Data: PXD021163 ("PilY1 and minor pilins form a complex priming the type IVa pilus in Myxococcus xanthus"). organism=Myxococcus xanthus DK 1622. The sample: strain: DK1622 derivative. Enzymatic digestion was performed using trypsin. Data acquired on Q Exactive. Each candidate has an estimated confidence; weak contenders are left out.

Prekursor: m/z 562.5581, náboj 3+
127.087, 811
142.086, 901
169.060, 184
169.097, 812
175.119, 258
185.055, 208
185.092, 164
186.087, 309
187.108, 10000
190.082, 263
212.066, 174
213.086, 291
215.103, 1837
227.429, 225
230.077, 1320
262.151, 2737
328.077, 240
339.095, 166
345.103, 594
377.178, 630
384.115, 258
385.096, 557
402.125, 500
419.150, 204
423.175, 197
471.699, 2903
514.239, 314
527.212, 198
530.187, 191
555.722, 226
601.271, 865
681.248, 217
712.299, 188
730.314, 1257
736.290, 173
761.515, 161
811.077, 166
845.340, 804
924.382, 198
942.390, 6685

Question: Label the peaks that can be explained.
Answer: 175.119 y1, 185.092 internal PD-CO, 186.087 internal GQ, 187.108 a2, 213.086 internal PD, 215.103 b2, 230.077 internal DN, 262.151 y2, 345.103 internal DND, 377.178 y3, 402.125 internal DNDG, 423.175 y7^2+, 471.699 y8^2+, 514.239 y4, 527.212 y9-NH3^2+, 555.722 y10-NH3^2+, 601.271 y5, 681.248 internal PDESHD, 712.299 y6-H2O, 730.314 y6, 736.290 y13^2+, 845.340 y7, 924.382 y8-H2O, 942.390 y8

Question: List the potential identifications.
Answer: {"DVDNDGQPDESHDSR": "99%"}

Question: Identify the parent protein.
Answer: DUF5723 domain-containing protein (MXAN_6774, Q1CXI2), residues 117 to 131.